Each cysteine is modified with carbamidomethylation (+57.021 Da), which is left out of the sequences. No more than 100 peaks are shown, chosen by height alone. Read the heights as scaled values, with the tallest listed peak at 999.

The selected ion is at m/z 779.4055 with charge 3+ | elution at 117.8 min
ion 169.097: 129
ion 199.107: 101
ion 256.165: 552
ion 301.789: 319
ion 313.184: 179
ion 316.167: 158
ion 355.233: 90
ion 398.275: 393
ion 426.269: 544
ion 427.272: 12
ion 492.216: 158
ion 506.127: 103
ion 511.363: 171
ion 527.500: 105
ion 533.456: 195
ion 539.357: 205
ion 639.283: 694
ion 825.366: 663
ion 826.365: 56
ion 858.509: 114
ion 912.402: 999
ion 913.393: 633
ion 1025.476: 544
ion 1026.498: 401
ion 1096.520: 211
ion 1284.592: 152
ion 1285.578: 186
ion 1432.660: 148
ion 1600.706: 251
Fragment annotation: 492.216 -> y4 | 639.283 -> y5 +F | 825.366 -> y6 +W | 912.402 -> y7 +S | 1025.476 -> y8 +L | 1096.520 -> y9 +A | 1284.592 -> y11 +ST | 256.165 -> b3 +AAL | 426.269 -> b5 +LG | 539.357 -> b6 +I | 398.275 -> a5 | 169.097 -> internal PA | 199.107 -> internal PT | 316.167 -> internal PAF | 355.233 -> internal ALLG | 427.272 -> b5 M+1 | 826.365 -> y6 M+1
Peptide candidates:
* AALLGIPTPAFSTALSWFD(-h2o)GYR (0.35)
Precursor neutral mass: 2335.195 Da

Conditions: The specimen is from Sordaria macrospora. Sample details: strain: R19027 (wild type); genotype: wild type; genome: PRJNA391581; material: mycelium; time: 7 days; medium: BMM liquid medium; method: trypsin digestion, pH 8. Proteins were cut into peptides with trypsin.